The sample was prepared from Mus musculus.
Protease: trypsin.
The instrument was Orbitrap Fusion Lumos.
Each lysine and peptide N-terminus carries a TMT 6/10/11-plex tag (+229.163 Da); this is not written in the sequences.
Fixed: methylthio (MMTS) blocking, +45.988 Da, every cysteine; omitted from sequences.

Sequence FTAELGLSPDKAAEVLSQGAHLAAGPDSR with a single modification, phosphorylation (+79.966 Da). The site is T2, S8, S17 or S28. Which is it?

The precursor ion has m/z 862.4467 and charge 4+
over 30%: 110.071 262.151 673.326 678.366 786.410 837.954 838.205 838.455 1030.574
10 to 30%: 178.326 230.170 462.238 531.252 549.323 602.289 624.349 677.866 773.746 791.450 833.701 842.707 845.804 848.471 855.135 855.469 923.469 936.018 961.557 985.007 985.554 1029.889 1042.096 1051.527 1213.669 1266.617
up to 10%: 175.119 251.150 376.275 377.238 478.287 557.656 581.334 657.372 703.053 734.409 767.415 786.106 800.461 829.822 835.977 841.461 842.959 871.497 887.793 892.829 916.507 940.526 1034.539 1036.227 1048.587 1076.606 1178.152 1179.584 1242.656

b4 at 678.366, b5 at 791.450 and b6 at 848.471: consistent with S8, not with T2. The fragment evidence, y21^3 at 773.746, b14^2 at 985.007 and y13 at 1266.617, agrees with S8 but not with S17. y2 at 262.151, y7 at 673.326 and y8 at 786.410: consistent with S8, not with S28. The modification is placed on S8, which gives FTAELGLS[Phospho]PDKAAEVLSQGAHLAAGPDSR.

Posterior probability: 0.99
Peak labels:
262.151,y2
838.205,precursor-H3PO4^4 M+1
673.326,y7
786.410,y8
1030.574,b8-H3PO4
838.455,precursor-H3PO4^4 M+2
110.071,imm H
837.954,precursor-H3PO4^4
678.366,b4
791.450,b5
602.289,y6
230.170,intact tag
848.471,b6
923.469,y9
531.252,y5
936.018,b14-H3PO4^2
1051.527,y11
985.554,b15-H3PO4^2
462.238,y9^2
773.746,y21^3
1042.096,b16-H3PO4^2
1213.669,b20-H3PO4^2
985.007,b14^2
549.323,b3
1266.617,y13
961.557,b7
377.238,b1
1178.152,b19-H3PO4^2
251.150,internal HL
800.461,b11-H3PO4^2
703.053,y19^3
175.119,y1
1242.656,b10-H3PO4
871.497,b13-H3PO4^2
1034.539,b15^2
478.287,b2
835.977,b12-H3PO4^2
887.793,b21^3
841.461,internal PDKAAE
1179.584,y12